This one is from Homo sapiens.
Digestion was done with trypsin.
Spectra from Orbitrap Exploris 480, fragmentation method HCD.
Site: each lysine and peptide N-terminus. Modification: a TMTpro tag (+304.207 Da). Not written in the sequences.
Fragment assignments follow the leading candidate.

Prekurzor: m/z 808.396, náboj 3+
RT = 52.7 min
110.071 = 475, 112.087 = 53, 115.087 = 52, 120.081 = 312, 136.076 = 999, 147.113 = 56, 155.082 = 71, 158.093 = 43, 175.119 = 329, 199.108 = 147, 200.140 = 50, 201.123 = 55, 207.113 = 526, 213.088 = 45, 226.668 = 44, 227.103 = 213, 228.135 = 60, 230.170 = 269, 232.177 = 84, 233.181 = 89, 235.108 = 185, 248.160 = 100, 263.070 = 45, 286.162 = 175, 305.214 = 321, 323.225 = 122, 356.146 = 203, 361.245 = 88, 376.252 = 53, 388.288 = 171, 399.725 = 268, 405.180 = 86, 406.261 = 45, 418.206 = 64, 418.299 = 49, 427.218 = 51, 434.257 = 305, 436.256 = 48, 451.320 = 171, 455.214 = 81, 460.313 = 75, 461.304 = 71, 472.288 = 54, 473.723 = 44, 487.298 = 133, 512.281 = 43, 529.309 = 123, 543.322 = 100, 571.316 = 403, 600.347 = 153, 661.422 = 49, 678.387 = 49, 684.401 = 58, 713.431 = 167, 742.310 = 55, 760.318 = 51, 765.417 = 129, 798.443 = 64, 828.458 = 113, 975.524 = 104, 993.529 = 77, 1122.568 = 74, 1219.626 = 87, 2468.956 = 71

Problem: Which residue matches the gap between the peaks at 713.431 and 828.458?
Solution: The gap is 115.027, which matches aspartate (D), residue mass 115.027.

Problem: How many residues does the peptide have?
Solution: 19 residues.

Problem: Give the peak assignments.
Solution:
immonium H	110.071
b2	571.316
y1	175.119
whole tag	305.214
immonium F	120.081
b1	434.257
b4^2+	399.725
b2^2+	286.162
y7	713.431
y6	600.347
y5	529.309
y8	828.458
y9	975.524
a2	543.322
b4	798.443
y4-17^2+	228.135
b3	684.401
y4	472.288
immonium R-17	112.087
a1	406.261
y5-17	512.281
y1-17	158.093

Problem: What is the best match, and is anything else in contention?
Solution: EHINLGCDM[+15.9949]DFDIAGPSIR
P(correct): 0.99
Alternative assignments: -

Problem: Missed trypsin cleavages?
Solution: Zero missed sites.

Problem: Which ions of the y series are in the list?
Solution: y1, y4, y5, y6, y7, y8 and y9.

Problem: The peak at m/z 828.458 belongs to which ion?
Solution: m/z 828.458 corresponds to y8, i.e. the last 8 residues (DIAGPSIR), charge 1+.

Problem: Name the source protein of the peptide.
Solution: Non-selective voltage-gated ion channel VDAC1 (VDAC1, P21796), residues 121 to 139.